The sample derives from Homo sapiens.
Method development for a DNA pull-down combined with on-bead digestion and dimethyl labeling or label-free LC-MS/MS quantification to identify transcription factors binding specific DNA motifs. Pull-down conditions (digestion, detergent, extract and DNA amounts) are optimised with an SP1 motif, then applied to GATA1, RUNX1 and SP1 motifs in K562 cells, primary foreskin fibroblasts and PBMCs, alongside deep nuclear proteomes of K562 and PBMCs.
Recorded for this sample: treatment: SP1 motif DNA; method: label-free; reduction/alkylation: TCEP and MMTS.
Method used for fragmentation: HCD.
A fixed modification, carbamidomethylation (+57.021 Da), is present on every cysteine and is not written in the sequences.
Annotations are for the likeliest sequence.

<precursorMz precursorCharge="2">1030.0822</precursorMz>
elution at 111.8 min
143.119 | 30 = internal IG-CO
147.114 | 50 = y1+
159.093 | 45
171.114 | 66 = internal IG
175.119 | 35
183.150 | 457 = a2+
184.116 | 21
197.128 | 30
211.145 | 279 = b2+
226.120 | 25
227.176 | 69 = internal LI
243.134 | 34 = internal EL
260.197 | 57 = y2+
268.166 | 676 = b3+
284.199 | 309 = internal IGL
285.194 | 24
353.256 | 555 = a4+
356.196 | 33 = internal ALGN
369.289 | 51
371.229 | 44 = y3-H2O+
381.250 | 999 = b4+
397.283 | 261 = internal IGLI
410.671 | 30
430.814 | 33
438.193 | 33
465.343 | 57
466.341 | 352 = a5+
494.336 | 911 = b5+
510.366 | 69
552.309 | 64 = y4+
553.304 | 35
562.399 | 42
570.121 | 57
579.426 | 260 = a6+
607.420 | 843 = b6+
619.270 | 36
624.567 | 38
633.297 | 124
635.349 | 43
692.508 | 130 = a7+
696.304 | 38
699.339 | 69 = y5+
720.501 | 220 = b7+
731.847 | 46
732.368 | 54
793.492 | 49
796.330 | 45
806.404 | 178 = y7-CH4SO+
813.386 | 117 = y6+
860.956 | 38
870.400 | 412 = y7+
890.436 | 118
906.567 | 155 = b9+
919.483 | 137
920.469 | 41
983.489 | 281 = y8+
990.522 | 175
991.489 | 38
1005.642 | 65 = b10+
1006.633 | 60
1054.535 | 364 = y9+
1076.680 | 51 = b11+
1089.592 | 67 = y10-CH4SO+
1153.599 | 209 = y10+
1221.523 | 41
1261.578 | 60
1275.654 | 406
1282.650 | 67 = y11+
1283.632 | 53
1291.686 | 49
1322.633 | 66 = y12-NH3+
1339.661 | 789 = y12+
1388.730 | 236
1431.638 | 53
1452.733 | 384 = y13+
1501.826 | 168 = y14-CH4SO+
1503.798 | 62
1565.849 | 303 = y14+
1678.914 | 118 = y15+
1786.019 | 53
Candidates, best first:
1) PIGLILLGEVALGNM(+15.99)YELK, 99%
Mods: oxidation on M15 | Error: +3.1 ppm | Explained intensity: 80% | Backbone bonds with an ion: 16 of 18 | Protein match: Poly [ADP-ribose] polymerase 1 (PARP1, P09874) | Residues: 915-933 | Neutral mass: 2058.150 Da | Stretches of unproven order: P1-I2, Y16-E17